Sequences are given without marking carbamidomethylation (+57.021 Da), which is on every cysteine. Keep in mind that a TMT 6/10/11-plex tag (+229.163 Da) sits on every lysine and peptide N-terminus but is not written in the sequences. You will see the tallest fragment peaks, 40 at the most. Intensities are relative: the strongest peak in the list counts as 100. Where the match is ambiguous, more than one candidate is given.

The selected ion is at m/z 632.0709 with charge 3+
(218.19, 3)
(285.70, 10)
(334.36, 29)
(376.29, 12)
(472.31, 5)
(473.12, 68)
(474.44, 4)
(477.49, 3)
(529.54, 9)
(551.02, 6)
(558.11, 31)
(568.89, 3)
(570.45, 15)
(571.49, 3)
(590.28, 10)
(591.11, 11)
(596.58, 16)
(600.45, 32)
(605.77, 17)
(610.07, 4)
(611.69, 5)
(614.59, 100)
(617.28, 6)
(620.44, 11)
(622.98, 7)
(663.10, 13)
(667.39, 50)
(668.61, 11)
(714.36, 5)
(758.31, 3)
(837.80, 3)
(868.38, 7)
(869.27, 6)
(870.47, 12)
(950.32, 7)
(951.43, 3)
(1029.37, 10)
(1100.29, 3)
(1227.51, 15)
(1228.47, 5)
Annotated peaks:
ion	m/z
y1	376.29
y2	473.12
y3	570.45
y3++	285.70
y4	667.39
y4++	334.36
y7	950.32
y9++	590.28
b5++	529.54
b6++	558.11
b7	1227.51
b7++	614.59
b8++	663.10
b7-NH3++ or b7-H2O++	605.77
y3 isotope	571.49
y7 isotope	951.43
b7 isotope	1228.47
Leading candidate: EKIDIGLPPPK
Confidence: almost certain, 99%
Modifications: only the fixed ones; Chemical formula: C80[13C]12H155N16[15N]3O22; Calculated mass: 1893.1908 Da; Intensity explained: 69%; Bonds covered: 8 of 10; Protein's organism: Homo sapiens

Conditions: Species sampled: Homo sapiens. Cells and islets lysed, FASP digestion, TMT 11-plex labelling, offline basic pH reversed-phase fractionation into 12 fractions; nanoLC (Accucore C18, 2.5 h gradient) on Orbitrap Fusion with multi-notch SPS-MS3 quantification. Experimental condition: run type: fraction series; material: hiPSC-derived pancreatic endocrine cells and adult pancreatic islets (mixed in TMT pool); extract: basic pH reversed-phase peptide fraction. Digestion protease: trypsin. Instrument: Orbitrap Fusion (fragmentation by CID). Low-resolution MS/MS; allow 0.5 m/z on fragment masses.